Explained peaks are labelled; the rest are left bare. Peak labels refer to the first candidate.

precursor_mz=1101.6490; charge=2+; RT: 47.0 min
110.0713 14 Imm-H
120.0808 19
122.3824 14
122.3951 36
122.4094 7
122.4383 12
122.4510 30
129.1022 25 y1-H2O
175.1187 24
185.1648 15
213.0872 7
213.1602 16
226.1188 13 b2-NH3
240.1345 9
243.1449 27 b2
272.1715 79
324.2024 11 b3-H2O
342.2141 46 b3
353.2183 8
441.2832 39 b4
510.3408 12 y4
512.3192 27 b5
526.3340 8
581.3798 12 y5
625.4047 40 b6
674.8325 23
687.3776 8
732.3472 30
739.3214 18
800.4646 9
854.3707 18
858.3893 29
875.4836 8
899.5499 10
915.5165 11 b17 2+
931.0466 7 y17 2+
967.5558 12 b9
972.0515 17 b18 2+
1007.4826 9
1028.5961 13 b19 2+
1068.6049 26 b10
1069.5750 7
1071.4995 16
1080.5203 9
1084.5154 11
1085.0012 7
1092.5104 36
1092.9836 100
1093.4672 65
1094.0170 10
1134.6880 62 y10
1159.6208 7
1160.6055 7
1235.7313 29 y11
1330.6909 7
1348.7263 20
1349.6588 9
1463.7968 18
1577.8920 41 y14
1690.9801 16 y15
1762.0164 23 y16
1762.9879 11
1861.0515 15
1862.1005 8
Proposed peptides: {"NKVVAINDLTPIETIAHLLK": "99%"}
Modified residues: none
Monoisotopic mass: 2201.2784 Da
Precursor error: +2.3 ppm
Intensity explained: 39%
Backbone bonds with an ion: 12 of 19
From protein: Glyceraldehyde-3-phosphate dehydrogenase (Amuc_1417, B2UKW7)

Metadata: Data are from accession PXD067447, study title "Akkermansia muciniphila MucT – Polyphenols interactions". The sample under study is from Akkermansia muciniphila ATCC BAA-835. For digestion, trypsin was used. Tandem mass spectra were obtained on Orbitrap Exploris 480 by means of HCD fragmentation.